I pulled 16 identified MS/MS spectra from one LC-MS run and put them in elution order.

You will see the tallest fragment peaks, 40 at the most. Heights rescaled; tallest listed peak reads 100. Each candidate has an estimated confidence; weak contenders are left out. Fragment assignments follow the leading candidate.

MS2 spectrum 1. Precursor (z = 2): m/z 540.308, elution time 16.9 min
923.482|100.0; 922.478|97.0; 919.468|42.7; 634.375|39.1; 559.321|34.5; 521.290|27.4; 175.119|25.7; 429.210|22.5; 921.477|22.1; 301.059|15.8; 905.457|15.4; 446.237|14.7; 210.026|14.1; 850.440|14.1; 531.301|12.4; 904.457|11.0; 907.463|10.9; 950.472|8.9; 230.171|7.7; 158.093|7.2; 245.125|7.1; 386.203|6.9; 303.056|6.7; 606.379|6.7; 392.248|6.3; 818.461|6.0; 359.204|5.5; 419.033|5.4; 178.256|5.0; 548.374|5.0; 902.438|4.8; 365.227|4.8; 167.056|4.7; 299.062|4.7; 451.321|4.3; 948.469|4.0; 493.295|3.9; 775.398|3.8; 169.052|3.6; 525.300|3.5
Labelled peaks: 175.119 = y1; 446.237 = y4; 559.321 = y5; 392.248 = b1; 521.290 = b2; 634.375 = b3; 818.461 = b5; 158.093 = y1-NH3; 245.125 = y2-NH3; 429.210 = y4-NH3; 493.295 = a2; 606.379 = a3; 531.301 = prec-H2O^2
Sequence: (tmtpro)-SELPSSR
Assignment confidence: 99%
Mods: a TMTpro tag on the N-terminus; Theoretical neutral mass: 1078.5943 Da

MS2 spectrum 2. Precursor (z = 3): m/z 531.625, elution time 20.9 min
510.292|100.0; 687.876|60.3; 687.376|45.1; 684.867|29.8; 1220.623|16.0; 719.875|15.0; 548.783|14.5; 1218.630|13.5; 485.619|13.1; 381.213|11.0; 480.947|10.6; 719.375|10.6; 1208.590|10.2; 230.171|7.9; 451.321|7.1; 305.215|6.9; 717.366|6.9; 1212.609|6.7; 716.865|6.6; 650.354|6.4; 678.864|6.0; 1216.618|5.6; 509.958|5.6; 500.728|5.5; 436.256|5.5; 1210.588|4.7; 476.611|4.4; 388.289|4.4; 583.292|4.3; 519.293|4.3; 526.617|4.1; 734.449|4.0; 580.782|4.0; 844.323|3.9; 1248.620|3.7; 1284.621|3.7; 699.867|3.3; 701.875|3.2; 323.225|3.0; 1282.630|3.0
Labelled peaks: 451.321 = y1; 436.256 = b1; 583.292 = b2; 734.449 = y4-NH3; 519.293 = b2-CH4SO; 510.292 = prec-CH4SO^3; 305.215 = whole tag
Sequence: (tmtpro)-MM(ox)MQSGRK(tmtpro)
Assignment confidence: 85%
Mods: a TMTpro tag on the N-terminus, oxidation on M2 and a TMTpro tag on K8; Theoretical neutral mass: 1591.8494 Da

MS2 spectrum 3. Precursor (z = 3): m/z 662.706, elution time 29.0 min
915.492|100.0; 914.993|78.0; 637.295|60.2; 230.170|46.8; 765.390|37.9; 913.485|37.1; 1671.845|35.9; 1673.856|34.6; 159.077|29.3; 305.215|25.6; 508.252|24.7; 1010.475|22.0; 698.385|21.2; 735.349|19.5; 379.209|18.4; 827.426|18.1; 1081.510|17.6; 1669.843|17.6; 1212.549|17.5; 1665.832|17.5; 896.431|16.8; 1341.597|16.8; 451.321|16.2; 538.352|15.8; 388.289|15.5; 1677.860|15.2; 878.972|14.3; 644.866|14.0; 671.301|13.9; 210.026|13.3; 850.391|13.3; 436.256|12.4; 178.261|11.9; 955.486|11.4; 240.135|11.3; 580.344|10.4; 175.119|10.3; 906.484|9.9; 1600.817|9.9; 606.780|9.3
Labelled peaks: 451.321 = y1; 538.352 = y2; 698.385 = y3; 827.426 = y4; 955.486 = y5; 436.256 = b1; 580.344 = b4^2; 644.866 = b5^2; 305.215 = whole tag
Sequence: (tmtpro)-MK(tmtpro)YQEC(cam)SK(tmtpro)
Assignment confidence: 90%
Mods: a TMTpro tag on the N-terminus, a TMTpro tag on K2, carbamidomethylation on C6 and a TMTpro tag on K8; Theoretical neutral mass: 1985.0896 Da

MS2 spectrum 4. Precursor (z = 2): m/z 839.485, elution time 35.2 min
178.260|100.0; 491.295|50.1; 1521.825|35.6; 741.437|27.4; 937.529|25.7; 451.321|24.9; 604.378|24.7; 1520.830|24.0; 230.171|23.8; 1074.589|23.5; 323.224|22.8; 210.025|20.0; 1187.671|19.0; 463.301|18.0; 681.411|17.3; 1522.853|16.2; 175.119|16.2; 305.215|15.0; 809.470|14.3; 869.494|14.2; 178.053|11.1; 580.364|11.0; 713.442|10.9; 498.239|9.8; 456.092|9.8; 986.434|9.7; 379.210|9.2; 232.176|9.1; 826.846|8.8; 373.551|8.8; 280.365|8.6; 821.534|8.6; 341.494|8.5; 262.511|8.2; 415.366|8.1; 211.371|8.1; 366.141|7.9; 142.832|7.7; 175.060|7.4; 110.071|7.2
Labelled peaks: 451.321 = y1; 580.364 = y2; 681.411 = y3; 809.470 = y4; 937.529 = y5; 1074.589 = y6; 1187.671 = y7; 491.295 = b1; 604.378 = b2; 741.437 = b3; 869.494 = b4; 463.301 = a1; 713.442 = a3; 379.210 = int LHQ; 110.071 = imm. H; 305.215 = whole tag
Sequence: (tmtpro)-WLHQQTEK(tmtpro)
Assignment confidence: 99%
Mods: a TMTpro tag on the N-terminus and a TMTpro tag on K8; Theoretical neutral mass: 1676.9495 Da

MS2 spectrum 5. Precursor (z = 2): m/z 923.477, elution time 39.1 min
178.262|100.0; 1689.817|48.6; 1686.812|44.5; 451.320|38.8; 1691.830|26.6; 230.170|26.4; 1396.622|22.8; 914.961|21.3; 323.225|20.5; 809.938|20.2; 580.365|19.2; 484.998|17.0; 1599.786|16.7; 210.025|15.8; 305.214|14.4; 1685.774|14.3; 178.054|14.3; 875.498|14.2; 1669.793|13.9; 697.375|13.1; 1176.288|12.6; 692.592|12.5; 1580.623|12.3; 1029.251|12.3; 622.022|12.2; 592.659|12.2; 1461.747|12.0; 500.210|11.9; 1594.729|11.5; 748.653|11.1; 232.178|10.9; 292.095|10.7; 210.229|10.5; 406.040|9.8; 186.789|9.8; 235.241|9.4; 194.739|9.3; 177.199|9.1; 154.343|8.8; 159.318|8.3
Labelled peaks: 451.320 = y1; 580.365 = y2; 875.498 = y5; 1461.747 = y10; 500.210 = b4; 914.961 = prec-NH3^2; 305.214 = whole tag
Sequence: (ac)-ADRDATLWASHEK(tmtpro)
Assignment confidence: 90%
Mods: acetylation on the N-terminus and a TMTpro tag on K13; Theoretical neutral mass: 1844.9342 Da

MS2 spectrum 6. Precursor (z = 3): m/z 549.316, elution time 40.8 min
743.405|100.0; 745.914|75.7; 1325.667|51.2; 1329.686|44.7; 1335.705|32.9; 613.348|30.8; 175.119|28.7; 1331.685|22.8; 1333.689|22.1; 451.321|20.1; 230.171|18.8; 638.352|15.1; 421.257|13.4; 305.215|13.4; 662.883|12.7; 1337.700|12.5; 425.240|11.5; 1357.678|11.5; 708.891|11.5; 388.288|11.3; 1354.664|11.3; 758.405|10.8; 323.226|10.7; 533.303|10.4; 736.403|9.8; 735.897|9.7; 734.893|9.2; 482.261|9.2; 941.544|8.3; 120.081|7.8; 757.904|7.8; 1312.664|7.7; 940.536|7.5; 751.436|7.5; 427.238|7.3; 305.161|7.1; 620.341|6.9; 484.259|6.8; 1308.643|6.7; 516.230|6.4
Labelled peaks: 175.119 = y1; 421.257 = y3; 533.303 = b3; 613.348 = b6^2; 662.883 = b7^2; 305.161 = y2-NH3; 120.081 = imm. F; 305.215 = whole tag
Sequence: (tmtpro)-GGNMK(tmtpro)EVFR
Assignment confidence: 98%
Mods: a TMTpro tag on the N-terminus and a TMTpro tag on K5; Theoretical neutral mass: 1644.9267 Da

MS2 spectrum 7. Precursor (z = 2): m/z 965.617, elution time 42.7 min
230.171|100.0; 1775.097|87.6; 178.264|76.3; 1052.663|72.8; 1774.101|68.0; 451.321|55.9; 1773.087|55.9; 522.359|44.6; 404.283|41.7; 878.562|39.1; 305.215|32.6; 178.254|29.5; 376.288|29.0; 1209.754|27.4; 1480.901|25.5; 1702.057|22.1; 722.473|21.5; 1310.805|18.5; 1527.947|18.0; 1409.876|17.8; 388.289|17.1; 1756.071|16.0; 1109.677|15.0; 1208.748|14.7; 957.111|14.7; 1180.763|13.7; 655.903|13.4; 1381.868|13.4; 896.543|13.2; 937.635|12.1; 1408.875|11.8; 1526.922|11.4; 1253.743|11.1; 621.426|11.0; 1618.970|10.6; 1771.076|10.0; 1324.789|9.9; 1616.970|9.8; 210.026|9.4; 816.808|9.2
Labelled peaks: 451.321 = y1; 522.359 = y2; 621.426 = y3; 722.473 = y4; 878.562 = y6; 1526.922 = y9; 404.283 = b1; 937.635 = b3; 1052.663 = b4; 1109.677 = b5; 1208.748 = b6; 1408.875 = b8; 376.288 = a1; 1180.763 = a6; 957.111 = prec-NH3^2; 305.215 = whole tag; 1409.876 = b8 13C
Sequence: (tmtpro)-VTK(tmtpro)DGVTVAK(tmtpro)
Assignment confidence: 99%
Mods: a TMTpro tag on the N-terminus, a TMTpro tag on K3 and a TMTpro tag on K10; Theoretical neutral mass: 1929.2080 Da

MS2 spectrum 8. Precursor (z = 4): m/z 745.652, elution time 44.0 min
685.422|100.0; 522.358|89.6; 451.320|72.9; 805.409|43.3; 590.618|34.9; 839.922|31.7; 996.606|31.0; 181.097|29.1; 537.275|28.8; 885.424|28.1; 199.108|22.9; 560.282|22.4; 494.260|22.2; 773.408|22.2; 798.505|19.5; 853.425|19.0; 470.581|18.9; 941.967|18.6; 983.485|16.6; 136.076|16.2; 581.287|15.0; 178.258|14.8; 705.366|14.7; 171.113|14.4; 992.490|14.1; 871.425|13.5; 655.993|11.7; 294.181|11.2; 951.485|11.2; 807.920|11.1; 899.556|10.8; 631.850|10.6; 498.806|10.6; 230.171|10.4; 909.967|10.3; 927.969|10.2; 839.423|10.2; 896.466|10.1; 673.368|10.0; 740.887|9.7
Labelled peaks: 451.320 = y1; 522.358 = y2; 685.422 = y3; 798.505 = y4; 899.556 = y5; 996.606 = y6; 498.806 = y6^2; 631.850 = b5^2; 705.366 = b6^2; 470.581 = b6^3; 740.887 = b7^2; 494.260 = b7^3; 805.409 = b8^2; 537.275 = b8^3; 885.424 = b9^2; 590.618 = b9^3; 941.967 = b10^2; 992.490 = b11^2; 983.485 = b11-H2O^2; 171.113 = int TP-CO; 181.097 = int TP-H2O; 199.108 = int TP; 136.076 = imm. Y
Sequence: (tmtpro)-K(tmtpro)HNNC(cam)M(ox)AEC(cam)LTPTIYAK(tmtpro)
Assignment confidence: 99%
Mods: a TMTpro tag on the N-terminus, a TMTpro tag on K1, carbamidomethylation on C5, oxidation on M6, carbamidomethylation on C9 and a TMTpro tag on K17; Theoretical neutral mass: 2978.5598 Da

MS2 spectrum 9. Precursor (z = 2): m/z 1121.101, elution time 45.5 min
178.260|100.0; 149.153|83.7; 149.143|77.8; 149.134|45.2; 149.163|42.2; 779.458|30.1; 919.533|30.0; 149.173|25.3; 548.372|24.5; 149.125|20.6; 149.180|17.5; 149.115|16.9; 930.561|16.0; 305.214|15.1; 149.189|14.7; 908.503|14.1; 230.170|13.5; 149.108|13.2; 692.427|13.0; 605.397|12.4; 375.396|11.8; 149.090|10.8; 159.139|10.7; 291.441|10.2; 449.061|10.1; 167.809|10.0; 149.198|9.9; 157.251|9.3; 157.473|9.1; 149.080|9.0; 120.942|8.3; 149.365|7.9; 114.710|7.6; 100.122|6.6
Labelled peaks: 548.372 = y2; 605.397 = y3; 692.427 = y4; 779.458 = y5; 908.503 = y6; 919.533 = y12^2; 305.214 = whole tag
Sequence: (ac)-METPK(tmtpro)ETAVESSGPK(tmtpro)
Assignment confidence: 90%
Mods: acetylation on the N-terminus, a TMTpro tag on K5 and a TMTpro tag on K15; Theoretical neutral mass: 2240.1855 Da

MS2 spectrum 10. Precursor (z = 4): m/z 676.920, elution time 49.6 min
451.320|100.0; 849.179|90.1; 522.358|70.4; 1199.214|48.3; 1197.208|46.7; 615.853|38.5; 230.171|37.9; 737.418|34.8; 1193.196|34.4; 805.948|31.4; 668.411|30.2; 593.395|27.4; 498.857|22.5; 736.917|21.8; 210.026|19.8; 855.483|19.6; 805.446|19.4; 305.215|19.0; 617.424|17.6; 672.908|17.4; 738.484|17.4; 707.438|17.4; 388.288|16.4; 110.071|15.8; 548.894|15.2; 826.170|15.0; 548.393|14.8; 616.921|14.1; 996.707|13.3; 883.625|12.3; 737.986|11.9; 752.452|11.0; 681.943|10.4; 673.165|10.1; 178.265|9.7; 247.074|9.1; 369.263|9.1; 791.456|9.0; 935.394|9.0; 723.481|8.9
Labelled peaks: 451.320 = y1; 883.625 = y2; 996.707 = y3; 498.857 = y3^2; 548.393 = y4^2; 616.921 = y5^2; 737.986 = y7^2; 369.263 = b1^2; 615.853 = b5^2; 736.917 = b7^2; 805.446 = b8^2; 110.071 = imm. H; 305.215 = whole tag; 548.894 = y4^2 13C; 617.424 = y5^2 13C; 737.418 = b7^2 13C; 738.484 = y7^2 13C; 805.948 = b8^2 13C
Sequence: (tmtpro)-K(tmtpro)TNYDIEHVIK(tmtpro)K(tmtpro)
Assignment confidence: 99%
Mods: a TMTpro tag on the N-terminus, a TMTpro tag on K1, a TMTpro tag on K11 and a TMTpro tag on K12; Theoretical neutral mass: 2703.6430 Da

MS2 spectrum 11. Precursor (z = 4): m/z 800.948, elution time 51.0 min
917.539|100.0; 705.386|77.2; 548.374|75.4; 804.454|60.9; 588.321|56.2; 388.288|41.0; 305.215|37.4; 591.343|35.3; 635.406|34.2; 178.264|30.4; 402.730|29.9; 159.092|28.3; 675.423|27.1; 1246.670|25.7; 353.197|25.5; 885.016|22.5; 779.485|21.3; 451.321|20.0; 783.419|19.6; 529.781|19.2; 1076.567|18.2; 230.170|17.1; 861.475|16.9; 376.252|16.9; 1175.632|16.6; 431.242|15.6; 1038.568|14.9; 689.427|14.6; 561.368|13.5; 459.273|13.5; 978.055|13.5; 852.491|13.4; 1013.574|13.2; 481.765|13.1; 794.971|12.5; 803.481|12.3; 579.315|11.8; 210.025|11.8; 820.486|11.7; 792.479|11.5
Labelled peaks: 451.321 = y1; 548.374 = y2; 635.406 = y3; 820.486 = y5; 917.539 = y6; 459.273 = y6^2; 675.423 = y7^2; 803.481 = y9^2; 885.016 = y10^2; 978.055 = y11^2; 1013.574 = y12^2; 376.252 = b1; 591.343 = b3; 705.386 = b4; 804.454 = b5; 861.475 = b6; 1076.567 = b8; 1175.632 = b9; 1246.670 = b10; 794.971 = y9-NH3^2; 561.368 = int QK(tmtpro); 689.427 = int QQK(tmtpro); 852.491 = int YQQK(tmtpro); 159.092 = imm. W; 305.215 = whole tag
Sequence: (tmtpro)-ASQNVGTNVAWYQQK(tmtpro)PGQSPK(tmtpro)
Assignment confidence: 99%
Mods: a TMTpro tag on the N-terminus, a TMTpro tag on K15 and a TMTpro tag on K21; Theoretical neutral mass: 3199.7560 Da

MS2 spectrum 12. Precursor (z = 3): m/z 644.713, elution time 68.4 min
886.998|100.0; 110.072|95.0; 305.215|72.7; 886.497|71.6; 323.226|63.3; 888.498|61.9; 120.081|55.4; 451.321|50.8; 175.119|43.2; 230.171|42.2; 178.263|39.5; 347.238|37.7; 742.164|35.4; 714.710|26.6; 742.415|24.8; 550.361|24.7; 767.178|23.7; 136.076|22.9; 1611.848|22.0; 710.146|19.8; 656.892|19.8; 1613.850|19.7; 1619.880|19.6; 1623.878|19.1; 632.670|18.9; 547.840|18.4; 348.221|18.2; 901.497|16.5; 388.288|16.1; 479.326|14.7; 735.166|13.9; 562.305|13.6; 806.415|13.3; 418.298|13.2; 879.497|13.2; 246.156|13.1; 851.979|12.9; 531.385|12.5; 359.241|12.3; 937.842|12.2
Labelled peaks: 175.119 = y1; 806.415 = y7; 656.892 = b6^2; 879.497 = b10^2; 120.081 = imm. F; 305.215 = whole tag
Sequence: (tmtpro)-FLEK(tmtpro)GELANFR
Assignment confidence: 90%
Mods: a TMTpro tag on the N-terminus and a TMTpro tag on K4; Theoretical neutral mass: 1931.1126 Da

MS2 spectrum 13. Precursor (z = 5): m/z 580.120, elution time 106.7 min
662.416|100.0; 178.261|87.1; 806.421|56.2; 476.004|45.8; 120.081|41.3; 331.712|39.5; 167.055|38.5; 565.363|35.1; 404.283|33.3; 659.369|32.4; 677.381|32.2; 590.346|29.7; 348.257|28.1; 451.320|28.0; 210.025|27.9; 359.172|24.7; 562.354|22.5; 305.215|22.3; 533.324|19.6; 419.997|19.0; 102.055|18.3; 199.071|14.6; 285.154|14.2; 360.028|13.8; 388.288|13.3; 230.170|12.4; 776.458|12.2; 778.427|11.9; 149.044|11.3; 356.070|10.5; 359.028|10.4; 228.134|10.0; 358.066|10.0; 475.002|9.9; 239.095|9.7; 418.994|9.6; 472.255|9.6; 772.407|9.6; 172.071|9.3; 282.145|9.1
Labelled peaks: 451.320 = y1; 565.363 = y2; 662.416 = y3; 331.712 = y3^2; 776.458 = y4; 404.283 = b1; 533.324 = b2; 590.346 = b3; 677.381 = b4; 806.421 = b5; 659.369 = b4-H2O; 562.354 = a3; 778.427 = a5; 172.071 = int GN; 228.134 = int NL; 285.154 = int IGN; 359.172 = int PFN; 472.255 = int PFNL; 102.055 = imm. E; 120.081 = imm. F; 305.215 = whole tag
Sequence: (tmtpro)-VEGSEPTTPFNLFIGNLNPNK(tmtpro)
Assignment confidence: 90%
Mods: a TMTpro tag on the N-terminus and a TMTpro tag on K21; Theoretical neutral mass: 2895.5628 Da

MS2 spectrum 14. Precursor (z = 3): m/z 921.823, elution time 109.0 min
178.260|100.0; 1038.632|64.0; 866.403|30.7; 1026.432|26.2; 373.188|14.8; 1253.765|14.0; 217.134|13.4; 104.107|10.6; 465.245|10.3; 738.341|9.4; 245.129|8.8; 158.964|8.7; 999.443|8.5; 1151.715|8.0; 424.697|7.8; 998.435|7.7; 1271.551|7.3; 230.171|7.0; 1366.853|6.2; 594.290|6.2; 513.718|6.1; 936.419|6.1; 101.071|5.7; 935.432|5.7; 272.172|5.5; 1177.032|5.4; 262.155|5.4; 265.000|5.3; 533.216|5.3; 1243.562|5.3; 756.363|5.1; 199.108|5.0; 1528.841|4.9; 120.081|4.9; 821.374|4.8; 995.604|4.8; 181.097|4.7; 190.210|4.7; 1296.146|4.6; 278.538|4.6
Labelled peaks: 272.172 = y2; 1038.632 = y9; 1151.715 = y10; 465.245 = b1; 594.290 = b2; 738.341 = b4; 866.403 = b5; 1026.432 = b6; 998.435 = a6; 373.188 = int PFQ; 533.216 = int QC(cam)PF; 101.071 = imm. Q; 120.081 = imm. F; 999.443 = a6 13C
Sequence: (tmtpro)-C(cam)EGSQC(cam)PFQLTLPTLTIQLPR
Assignment confidence: 90%
Mods: a TMTpro tag on the N-terminus, carbamidomethylation on C1 and carbamidomethylation on C6; Theoretical neutral mass: 2762.4420 Da

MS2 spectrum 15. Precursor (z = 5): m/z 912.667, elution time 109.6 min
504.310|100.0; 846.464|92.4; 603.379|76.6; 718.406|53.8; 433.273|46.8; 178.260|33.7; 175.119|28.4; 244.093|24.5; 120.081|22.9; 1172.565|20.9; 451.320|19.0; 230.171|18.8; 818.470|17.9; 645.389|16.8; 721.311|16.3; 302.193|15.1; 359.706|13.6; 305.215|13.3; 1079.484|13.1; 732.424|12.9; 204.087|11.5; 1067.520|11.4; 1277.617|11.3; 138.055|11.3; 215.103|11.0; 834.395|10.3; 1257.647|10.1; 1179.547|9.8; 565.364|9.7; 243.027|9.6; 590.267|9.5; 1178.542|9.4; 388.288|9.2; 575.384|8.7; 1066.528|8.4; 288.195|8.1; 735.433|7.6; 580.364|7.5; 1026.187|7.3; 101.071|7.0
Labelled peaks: 175.119 = y1; 590.267 = y4; 721.311 = y5; 834.395 = y6; 1079.484 = y8; 1178.542 = y9; 1277.617 = y10; 1066.528 = y14^2; 1172.565 = y16^2; 433.273 = b1; 504.310 = b2; 603.379 = b3; 718.406 = b4; 846.464 = b5; 575.384 = a3; 818.470 = a5; 215.103 = int VD; 244.093 = int DQ; 645.389 = int PK(tmtpro)D; 732.424 = int SPK(tmtpro)D; 1067.520 = int PDC(cam)FK(tmtpro)D; 101.071 = imm. Q; 120.081 = imm. F; 305.215 = whole tag; 1179.547 = y9 13C
Sequence: (tmtpro)-QAVDQISSGFFSPK(tmtpro)DPDC(cam)FK(tmtpro)DVVNMLMYHDR
Assignment confidence: 90%
Mods: a TMTpro tag on the N-terminus, a TMTpro tag on K14, carbamidomethylation on C18 and a TMTpro tag on K20; Theoretical neutral mass: 4558.2905 Da

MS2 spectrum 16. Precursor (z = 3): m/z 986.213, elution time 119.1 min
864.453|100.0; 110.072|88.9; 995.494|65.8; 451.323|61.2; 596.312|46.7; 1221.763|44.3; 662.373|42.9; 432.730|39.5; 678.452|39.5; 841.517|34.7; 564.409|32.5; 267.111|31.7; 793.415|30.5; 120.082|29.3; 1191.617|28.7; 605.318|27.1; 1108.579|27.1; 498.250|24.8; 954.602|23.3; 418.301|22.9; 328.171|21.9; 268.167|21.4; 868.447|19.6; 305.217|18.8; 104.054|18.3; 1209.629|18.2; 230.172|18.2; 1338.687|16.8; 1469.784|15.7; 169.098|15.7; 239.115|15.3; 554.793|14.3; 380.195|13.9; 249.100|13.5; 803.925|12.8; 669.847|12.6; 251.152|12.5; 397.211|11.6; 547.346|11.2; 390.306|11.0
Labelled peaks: 451.323 = y1; 564.409 = y2; 678.452 = y3; 841.517 = y4; 954.602 = y5; 1221.763 = y8; 418.301 = b1; 547.346 = b2; 662.373 = b3; 793.415 = b4; 864.453 = b5; 995.494 = b6; 1108.579 = b7; 1209.629 = b8; 1469.784 = b10; 803.925 = b11^2; 868.447 = b12^2; 1191.617 = b8-H2O; 1338.687 = b9-H2O; 390.306 = a1; 169.098 = int PA; 239.115 = int HE-CO; 249.100 = int HE-H2O; 251.152 = int LH; 267.111 = int HE; 268.167 = int PAV; 380.195 = int LHE; 397.211 = int EPAV; 104.054 = imm. M; 110.072 = imm. H; 120.082 = imm. F; 305.217 = whole tag
Sequence: (tmtpro)-IEDMAMLTFLHEPAVLYNLK(tmtpro)
Assignment confidence: 99%
Mods: a TMTpro tag on the N-terminus and a TMTpro tag on K20; Theoretical neutral mass: 2955.6099 Da

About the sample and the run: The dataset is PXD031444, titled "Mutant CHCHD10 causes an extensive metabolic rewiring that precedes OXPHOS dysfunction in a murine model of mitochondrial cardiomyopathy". The sample material stems from Mus musculus. Protease for the digest: trypsin. MS instrument: Orbitrap Fusion Lumos | fragmentation: HCD.